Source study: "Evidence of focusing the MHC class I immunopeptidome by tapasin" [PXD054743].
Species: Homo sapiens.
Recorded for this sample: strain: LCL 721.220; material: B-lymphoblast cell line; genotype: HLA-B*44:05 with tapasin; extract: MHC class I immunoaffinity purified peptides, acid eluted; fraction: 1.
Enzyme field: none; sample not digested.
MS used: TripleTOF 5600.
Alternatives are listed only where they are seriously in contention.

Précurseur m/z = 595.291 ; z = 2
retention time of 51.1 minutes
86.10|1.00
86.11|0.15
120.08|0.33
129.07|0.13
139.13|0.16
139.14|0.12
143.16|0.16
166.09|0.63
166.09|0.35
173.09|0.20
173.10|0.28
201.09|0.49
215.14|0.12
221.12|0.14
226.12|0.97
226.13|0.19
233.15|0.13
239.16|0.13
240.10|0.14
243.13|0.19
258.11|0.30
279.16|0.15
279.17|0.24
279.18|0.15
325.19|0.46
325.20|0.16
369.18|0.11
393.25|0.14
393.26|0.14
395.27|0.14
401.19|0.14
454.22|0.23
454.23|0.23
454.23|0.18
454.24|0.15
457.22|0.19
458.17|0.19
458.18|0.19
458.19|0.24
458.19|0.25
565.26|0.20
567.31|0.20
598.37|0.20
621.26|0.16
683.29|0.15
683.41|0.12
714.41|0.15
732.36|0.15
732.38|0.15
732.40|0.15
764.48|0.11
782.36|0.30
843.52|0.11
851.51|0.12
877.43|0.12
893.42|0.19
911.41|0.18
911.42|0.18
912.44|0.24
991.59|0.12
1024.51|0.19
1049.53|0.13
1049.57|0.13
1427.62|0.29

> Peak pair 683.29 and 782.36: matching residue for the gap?
A difference of 99.07 is observed; it matches valine (V), residue mass 99.07.

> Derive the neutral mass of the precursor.
1188.567 Da, where the mass equals 2 times (m/z − 1.00728).

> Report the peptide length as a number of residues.
10 amino acid residues.

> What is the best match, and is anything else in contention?
AEEQPQVELF
Est. probability: 99%
Lower-ranked matches: none

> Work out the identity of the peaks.
imm. L/I 86.10
imm. F 120.08
y(1) 166.09
a(2) 173.10
b(2) 201.09
y(2) 279.17
int. PQV 325.19
int. PQVE 454.23
b(4) 458.19
int. PQVEL 567.31
b(6) 683.29
y(6) 732.38
b(7) 782.36
b(8)-H2O 893.42
b(8) 911.41
b(9) 1024.51

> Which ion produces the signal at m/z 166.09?
mz=166.09; ion=y(1); description=the last residue (F), charge 1+

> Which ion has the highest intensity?
The m/z 86.10 peak is imm. L/I, meaning the immonium ion of leucine or isoleucine.

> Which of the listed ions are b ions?
b2, b4, b6, b7, b8 and b9.